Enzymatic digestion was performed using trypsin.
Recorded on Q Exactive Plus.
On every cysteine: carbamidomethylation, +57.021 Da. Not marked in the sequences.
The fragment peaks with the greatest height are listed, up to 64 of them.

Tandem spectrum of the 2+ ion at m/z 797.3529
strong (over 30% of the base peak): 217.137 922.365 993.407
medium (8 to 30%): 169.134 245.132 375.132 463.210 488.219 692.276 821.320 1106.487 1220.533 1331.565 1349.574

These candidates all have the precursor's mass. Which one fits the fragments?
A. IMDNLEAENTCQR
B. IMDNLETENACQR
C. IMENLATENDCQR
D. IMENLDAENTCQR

C fits best. Count the b and y ions that match: 3 for A, 3 for B, 10 for C and 7 for D.

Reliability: 0.99
Annotated peaks: a2 (217.137); b2 (245.132); internal MEN (375.132); y3 (463.210); b4 (488.219); y5 (692.276); y6 (821.320); y7 (922.365); y8 (993.407); y9 (1106.487); y10 (1220.533); y11-H2O (1331.565); y11 (1349.574)